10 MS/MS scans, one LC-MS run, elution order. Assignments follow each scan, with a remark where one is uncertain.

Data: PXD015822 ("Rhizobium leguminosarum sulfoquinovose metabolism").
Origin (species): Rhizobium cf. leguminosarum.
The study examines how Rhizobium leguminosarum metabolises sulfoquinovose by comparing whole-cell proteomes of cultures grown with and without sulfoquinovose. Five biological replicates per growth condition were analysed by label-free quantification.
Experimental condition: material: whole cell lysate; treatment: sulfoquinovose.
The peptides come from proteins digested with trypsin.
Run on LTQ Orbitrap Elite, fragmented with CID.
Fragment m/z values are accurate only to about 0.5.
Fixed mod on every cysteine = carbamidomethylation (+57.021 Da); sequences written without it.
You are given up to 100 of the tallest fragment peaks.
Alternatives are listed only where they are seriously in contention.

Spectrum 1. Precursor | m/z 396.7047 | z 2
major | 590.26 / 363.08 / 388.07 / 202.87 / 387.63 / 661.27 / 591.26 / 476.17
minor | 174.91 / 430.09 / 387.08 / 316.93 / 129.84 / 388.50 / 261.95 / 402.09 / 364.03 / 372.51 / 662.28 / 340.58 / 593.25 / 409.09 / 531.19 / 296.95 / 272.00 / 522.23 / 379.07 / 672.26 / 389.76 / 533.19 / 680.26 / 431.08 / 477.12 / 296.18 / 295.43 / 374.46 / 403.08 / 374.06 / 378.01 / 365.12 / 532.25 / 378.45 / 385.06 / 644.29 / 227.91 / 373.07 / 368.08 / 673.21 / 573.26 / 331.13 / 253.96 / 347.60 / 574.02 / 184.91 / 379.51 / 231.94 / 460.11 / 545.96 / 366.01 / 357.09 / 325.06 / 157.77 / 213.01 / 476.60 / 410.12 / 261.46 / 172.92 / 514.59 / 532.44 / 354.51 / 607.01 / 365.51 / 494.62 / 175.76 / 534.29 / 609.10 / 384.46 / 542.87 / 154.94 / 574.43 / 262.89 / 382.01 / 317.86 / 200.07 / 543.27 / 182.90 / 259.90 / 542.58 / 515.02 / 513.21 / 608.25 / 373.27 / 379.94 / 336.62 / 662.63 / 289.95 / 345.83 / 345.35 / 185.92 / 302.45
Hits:
1) MANITSR (secure)
Mods: none
Formula: C31H57N11O11S
Matched intensity: 59%
Observed mass: 791.395 Da
Interpreted peaks:
  174.91 a2 or y1
  184.91 b2-18
  202.87 b2
  261.95 y2
  316.93 b3
  363.08 y3
  364.03 y3 iso1
  388.07 parent-18(2+)
  402.09 a4
  430.09 b4
  431.08 b4 iso1
  476.17 y4
  531.19 b5
  532.25 b5 iso1
  590.26 y5
  591.26 y5 iso1
  661.27 y6
  662.28 y6 iso1

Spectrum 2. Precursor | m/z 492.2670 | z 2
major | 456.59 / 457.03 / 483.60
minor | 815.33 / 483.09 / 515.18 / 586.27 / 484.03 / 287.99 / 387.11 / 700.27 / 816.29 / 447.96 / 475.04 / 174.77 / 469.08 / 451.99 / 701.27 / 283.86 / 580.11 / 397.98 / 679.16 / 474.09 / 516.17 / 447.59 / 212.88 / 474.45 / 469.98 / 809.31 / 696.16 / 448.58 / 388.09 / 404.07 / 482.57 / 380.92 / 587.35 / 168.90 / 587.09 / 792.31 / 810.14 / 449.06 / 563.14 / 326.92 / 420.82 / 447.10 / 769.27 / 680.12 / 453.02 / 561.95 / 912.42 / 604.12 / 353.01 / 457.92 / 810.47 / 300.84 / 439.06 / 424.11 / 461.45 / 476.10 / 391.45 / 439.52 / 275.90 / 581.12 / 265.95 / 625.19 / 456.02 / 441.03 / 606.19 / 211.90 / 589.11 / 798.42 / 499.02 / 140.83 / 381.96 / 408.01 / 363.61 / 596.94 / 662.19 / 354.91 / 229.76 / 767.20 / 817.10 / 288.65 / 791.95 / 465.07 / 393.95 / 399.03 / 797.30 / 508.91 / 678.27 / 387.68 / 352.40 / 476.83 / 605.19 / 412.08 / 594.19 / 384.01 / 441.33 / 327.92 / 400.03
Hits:
1) APDNAQVLR (secure)
Mods: none
Formula: C41H70N14O14
Matched intensity: 56%
Observed mass: 982.519 Da
Interpreted peaks:
  168.90 b2
  283.86 b3
  287.99 y2
  380.92 b4-17
  387.11 y3
  397.98 b4
  399.03 b4 iso1
  451.99 b5-17
  453.02 b5-17 iso1
  456.59 y8(2+)
  469.08 b5
  483.60 parent-18(2+)
  515.18 y4
  516.17 y4 iso1
  580.11 b6-17
  581.12 b6-17 iso1
  586.27 y5
  587.09 y5 iso1
  679.16 b7-17
  680.12 b7-17 iso1
  696.16 b7
  700.27 y6
  701.27 y6 iso1
  792.31 b8-17
  809.31 b8
  815.33 y7
  816.29 y7 iso1

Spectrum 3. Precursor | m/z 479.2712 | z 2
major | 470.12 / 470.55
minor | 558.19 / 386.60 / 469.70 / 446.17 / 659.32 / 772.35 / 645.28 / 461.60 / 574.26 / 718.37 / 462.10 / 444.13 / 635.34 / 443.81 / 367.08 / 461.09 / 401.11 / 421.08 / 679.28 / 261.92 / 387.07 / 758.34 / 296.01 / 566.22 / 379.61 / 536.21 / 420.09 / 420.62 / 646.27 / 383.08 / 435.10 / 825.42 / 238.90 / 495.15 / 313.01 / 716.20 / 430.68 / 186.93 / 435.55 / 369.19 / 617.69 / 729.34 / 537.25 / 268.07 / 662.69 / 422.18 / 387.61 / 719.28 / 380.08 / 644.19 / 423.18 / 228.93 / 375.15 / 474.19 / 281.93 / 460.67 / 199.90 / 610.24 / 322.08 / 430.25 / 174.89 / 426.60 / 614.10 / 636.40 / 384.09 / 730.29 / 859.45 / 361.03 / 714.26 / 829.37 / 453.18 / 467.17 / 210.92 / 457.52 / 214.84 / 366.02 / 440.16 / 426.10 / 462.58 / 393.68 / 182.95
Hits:
1) QAIAQAIDK (secure)
Mods: none
Formula: C41H72N12O14
Matched intensity: 41%
Observed mass: 956.528 Da
Interpreted peaks:
  261.92 y2
  296.01 b3-17
  313.01 b3
  367.08 b4-17
  379.61 y7(2+)
  446.17 y4
  470.12 parent-18(2+)
  495.15 b5-17
  566.22 b6-17
  574.26 y5
  645.28 y6
  646.27 y6 iso1
  679.28 b7-17
  758.34 y7

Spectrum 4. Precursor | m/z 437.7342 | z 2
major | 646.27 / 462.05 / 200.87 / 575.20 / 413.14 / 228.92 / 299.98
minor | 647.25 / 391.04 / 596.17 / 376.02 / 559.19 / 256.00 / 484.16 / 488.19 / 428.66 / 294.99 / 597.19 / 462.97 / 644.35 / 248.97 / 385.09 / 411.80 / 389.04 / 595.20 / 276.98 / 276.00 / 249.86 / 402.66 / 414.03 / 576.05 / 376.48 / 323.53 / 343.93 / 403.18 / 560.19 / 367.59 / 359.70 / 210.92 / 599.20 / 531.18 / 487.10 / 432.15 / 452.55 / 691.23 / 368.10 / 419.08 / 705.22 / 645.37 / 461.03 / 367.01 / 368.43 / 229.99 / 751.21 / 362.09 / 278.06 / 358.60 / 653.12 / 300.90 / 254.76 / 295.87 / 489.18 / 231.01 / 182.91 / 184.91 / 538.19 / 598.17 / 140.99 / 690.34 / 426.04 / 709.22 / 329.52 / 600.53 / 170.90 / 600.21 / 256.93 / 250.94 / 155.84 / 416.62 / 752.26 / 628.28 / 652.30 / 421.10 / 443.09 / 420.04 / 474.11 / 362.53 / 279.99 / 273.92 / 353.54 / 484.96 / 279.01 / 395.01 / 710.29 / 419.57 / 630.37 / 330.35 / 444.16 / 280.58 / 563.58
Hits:
1) DIAIADTR (secure)
Mods: none
Formula: C36H63N11O14
Matched intensity: 64%
Observed mass: 873.454 Da
Interpreted peaks:
  200.87 a2
  210.92 b2-18
  228.92 b2
  276.00 y2
  299.98 b3
  323.53 y6(2+)
  385.09 a4
  391.04 y3
  413.14 b4
  414.03 b4 iso1
  428.66 parent-18(2+)
  462.05 y4
  462.97 y4 iso1
  484.16 b5
  484.96 b5 iso1
  575.20 y5
  576.05 y5 iso1
  599.20 b6
  600.21 b6 iso1
  646.27 y6
  647.25 y6 iso1

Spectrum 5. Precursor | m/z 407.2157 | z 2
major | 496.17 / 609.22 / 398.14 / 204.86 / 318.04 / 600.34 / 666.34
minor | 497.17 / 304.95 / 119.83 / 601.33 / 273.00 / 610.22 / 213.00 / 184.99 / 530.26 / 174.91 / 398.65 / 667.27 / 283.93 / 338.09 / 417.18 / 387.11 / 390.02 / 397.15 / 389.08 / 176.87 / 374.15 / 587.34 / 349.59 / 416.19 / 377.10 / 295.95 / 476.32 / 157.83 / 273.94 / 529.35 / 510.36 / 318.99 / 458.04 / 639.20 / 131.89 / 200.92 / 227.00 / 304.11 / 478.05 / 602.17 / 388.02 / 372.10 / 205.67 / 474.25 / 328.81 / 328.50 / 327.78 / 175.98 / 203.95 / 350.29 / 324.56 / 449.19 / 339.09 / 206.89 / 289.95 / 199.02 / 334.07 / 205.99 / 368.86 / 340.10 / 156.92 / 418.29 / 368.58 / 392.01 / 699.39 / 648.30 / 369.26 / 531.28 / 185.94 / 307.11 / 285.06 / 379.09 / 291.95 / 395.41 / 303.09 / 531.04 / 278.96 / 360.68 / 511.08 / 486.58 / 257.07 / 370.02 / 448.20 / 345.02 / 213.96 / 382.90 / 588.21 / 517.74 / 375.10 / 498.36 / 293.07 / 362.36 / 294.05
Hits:
1) FGLSAYR (probable)
Mods: none
Formula: C38H56N10O10
Matched intensity: 53%
Observed mass: 812.417 Da
Interpreted peaks:
  174.91 y1
  204.86 b2
  318.04 b3
  338.09 y2
  377.10 a4
  387.11 b4-18
  388.02 b4-18 iso1
  398.14 parent-18(2+)
  478.05 y4-18
  496.17 y4
  497.17 y4 iso1
  609.22 y5
  610.22 y5 iso1
  639.20 b6
  666.34 y6
  667.27 y6 iso1

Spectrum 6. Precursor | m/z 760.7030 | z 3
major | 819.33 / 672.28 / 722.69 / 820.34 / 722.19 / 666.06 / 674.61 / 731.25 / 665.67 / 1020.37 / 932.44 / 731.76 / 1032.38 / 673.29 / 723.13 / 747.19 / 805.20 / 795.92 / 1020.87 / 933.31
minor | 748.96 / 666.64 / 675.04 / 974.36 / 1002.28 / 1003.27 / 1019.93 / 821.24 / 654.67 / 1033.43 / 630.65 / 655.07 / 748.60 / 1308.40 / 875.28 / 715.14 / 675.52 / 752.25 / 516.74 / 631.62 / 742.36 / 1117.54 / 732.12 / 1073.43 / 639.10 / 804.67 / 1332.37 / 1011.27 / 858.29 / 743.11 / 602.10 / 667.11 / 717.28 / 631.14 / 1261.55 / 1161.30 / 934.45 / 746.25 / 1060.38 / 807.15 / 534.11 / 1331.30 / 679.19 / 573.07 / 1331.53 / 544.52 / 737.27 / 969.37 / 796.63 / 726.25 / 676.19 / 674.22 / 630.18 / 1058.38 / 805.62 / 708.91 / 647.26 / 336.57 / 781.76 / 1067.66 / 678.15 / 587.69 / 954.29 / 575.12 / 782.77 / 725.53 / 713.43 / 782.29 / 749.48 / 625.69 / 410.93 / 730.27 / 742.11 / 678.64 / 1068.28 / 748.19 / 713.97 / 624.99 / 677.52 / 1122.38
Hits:
1) QITSEHYCSGGGALFPVTDLK (secure)
Mods: only the fixed ones
Formula: C100H154N26O33S
Matched intensity: 42%
Observed mass: 2279.087 Da
Interpreted peaks:
  336.57 y6(2+)
  575.12 y5
  587.69 y12(2+)
  630.18 b12-18(2+)
  639.10 b12(2+)
  665.67 b13-18(2+)
  672.28 y6
  673.29 y6 iso1
  674.61 b13(2+)
  678.15 b6-18
  679.19 b6-17
  722.19 b14-18(2+)
  731.25 b14(2+)
  795.92 b15-18(2+)
  805.20 b15(2+)
  819.33 y7
  820.34 y7 iso1
  932.44 y8
  933.31 y8 iso1
  969.37 y18(2+)
  1020.37 y19(2+)
  1058.38 b20-18(2+)
  1060.38 y10
  1117.54 y11
  1261.55 y13

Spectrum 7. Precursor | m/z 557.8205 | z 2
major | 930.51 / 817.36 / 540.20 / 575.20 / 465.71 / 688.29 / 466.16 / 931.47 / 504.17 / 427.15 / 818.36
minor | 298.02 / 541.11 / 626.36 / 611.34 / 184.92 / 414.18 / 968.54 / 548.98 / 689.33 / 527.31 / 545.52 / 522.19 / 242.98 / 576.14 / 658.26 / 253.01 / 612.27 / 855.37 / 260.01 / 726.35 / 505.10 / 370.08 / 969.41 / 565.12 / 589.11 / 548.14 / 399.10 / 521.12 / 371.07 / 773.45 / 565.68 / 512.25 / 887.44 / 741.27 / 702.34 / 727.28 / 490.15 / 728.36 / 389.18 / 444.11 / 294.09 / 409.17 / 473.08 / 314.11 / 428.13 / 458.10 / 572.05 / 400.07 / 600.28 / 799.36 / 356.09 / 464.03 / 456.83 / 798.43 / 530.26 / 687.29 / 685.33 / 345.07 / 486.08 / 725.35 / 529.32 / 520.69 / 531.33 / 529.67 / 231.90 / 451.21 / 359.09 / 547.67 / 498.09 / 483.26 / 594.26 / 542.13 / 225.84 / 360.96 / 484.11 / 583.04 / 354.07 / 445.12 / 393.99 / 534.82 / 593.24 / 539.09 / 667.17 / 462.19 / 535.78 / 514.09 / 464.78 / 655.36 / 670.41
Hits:
1) ALLELADELK (secure)
Mods: none
Formula: C50H87N11O17
Matched intensity: 68%
Observed mass: 1113.626 Da
Interpreted peaks:
  184.92 b2
  242.98 y2-17
  260.01 y2
  298.02 b3
  389.18 y3
  399.10 a4
  427.15 b4
  428.13 b4 iso1
  465.71 y8(2+)
  504.17 y4
  505.10 y4 iso1
  522.19 b5-18 or y9(2+)
  540.20 b5
  541.11 b5 iso1
  548.98 parent-18(2+)
  575.20 y5
  576.14 y5 iso1
  593.24 b6-18
  611.34 b6
  612.27 b6 iso1
  688.29 y6
  689.33 y6 iso1
  726.35 b7
  799.36 y7-18
  817.36 y7
  818.36 y7 iso1
  855.37 b8
  930.51 y8
  931.47 y8 iso1
  968.54 b9
  969.41 b9 iso1

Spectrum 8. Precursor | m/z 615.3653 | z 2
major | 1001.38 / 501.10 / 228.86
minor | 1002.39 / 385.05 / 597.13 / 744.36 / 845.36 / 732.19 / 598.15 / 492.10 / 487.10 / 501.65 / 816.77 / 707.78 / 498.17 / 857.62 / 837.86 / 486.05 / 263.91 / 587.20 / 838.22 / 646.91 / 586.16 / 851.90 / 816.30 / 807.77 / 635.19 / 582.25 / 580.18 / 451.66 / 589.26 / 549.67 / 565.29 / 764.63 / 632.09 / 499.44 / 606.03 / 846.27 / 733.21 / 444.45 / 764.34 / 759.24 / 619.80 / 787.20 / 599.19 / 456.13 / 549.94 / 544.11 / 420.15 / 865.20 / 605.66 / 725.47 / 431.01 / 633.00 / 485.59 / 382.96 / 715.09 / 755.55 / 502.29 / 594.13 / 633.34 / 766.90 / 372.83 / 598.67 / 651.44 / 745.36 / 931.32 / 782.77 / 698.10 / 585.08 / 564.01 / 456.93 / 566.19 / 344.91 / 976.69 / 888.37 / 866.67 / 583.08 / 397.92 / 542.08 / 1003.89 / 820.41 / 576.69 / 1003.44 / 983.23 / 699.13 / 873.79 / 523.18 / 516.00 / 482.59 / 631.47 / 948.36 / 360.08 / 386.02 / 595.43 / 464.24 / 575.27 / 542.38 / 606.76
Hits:
1) GDSLLFVLRPI (secure)
Mods: none
Formula: C58H96N14O15
Matched intensity: 59%
Observed mass: 1228.716 Da
Interpreted peaks:
  228.86 y2
  385.05 y3
  386.02 y3 iso1
  486.05 b5
  498.17 y4
  501.10 b9(2+)
  580.18 y5-17
  597.13 y5
  732.19 b7
  733.21 b7 iso1
  744.36 y6
  745.36 y6 iso1
  845.36 b8
  846.27 b8 iso1
  1001.38 b9
  1002.39 b9 iso1

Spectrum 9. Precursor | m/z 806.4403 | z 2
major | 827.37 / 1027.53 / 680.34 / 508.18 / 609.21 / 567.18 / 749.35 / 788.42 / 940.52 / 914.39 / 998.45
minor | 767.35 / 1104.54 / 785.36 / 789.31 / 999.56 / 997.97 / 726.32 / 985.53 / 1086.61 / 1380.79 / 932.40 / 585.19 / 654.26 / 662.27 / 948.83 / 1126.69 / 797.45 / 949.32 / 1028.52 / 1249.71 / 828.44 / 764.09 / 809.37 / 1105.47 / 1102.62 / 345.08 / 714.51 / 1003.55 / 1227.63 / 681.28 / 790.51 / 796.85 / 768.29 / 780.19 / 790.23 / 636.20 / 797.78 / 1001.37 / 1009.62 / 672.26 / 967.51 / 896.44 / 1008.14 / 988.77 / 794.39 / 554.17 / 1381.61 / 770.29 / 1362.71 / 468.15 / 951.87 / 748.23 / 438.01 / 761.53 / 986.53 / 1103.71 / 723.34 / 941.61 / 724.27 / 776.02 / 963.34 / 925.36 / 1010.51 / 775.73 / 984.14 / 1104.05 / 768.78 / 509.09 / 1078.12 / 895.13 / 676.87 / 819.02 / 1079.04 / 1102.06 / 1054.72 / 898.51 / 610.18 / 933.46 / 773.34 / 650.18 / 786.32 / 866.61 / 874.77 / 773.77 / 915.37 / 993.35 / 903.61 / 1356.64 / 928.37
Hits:
1) AAIETVSLFATYLGR (secure)
Mods: none
Formula: C74H118N18O22
Matched intensity: 59%
Observed mass: 1610.866 Da
Interpreted peaks:
  345.08 y3
  468.15 b5-18
  508.18 y4
  509.09 y4 iso1
  567.18 b6-18
  585.19 b6
  609.21 y5
  610.18 y5 iso1
  654.26 b7-18
  662.27 y6-18
  672.26 b7
  680.34 y6
  681.28 y6 iso1
  767.35 b8-18
  768.29 b8-18 iso1
  785.36 b8
  786.32 b8 iso1
  797.45 parent-18(2+)
  809.37 y7-18
  827.37 y7
  828.44 y7 iso1
  914.39 b9-18
  915.37 b9-18 iso1
  932.40 b9
  933.46 b9 iso1
  940.52 y8
  941.61 y8 iso1
  985.53 b10-18
  986.53 b10-18 iso1
  1003.55 b10
  1027.53 y9
  1028.52 y9 iso1
  1086.61 b11-18
  1104.54 b11
  1105.47 b11 iso1
  1126.69 y10
  1227.63 y11
  1356.64 y12
  1362.71 b13-18
  1380.79 b13
  1381.61 b13 iso1

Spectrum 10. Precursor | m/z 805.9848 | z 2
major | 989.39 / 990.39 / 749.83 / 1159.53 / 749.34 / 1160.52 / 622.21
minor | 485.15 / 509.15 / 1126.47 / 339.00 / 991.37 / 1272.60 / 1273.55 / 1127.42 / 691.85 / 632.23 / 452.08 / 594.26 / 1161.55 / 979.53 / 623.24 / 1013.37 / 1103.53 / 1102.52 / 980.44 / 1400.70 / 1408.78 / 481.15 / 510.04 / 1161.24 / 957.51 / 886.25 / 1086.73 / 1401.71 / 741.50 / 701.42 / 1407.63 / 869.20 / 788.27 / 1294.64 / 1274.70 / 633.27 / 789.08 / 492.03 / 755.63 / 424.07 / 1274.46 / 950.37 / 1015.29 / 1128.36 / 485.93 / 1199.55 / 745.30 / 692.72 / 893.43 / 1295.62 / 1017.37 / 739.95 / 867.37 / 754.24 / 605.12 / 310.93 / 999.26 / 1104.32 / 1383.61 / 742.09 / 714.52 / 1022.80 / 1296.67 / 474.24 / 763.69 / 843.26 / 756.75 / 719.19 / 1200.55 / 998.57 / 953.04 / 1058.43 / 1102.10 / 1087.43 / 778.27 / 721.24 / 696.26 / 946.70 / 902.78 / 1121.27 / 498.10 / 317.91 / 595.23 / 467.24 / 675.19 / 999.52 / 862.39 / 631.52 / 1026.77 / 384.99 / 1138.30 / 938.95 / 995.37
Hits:
1) IPQIGLPFLFPAIGK (favoured)
2) IPQIGIPFLFPAIGK (outside chance)
The I/L forms fit the peaks equally well.
Observed mass: 1609.955 Da
Interpreted peaks, taking the likeliest candidate:
  339.00 b3
  424.07 a4
  452.08 b4
  481.15 a5
  485.15 y5
  492.03 b5-17
  509.15 b5
  510.04 b5 iso1
  594.26 a6
  605.12 b6-17
  622.21 b6
  623.24 b6 iso1
  632.23 y6
  633.27 y6 iso1
  745.30 y7
  749.83 y14(2+)
  979.53 b9
  980.44 b9 iso1
  989.39 y9
  990.39 y9 iso1
  1102.52 y10
  1126.47 b10
  1127.42 b10 iso1
  1159.53 y11
  1160.52 y11 iso1
  1272.60 y12
  1273.55 y12 iso1
  1294.64 b12
  1295.62 b12 iso1
  1383.61 y13-17
  1400.70 y13
  1401.71 y13 iso1
  1407.63 b13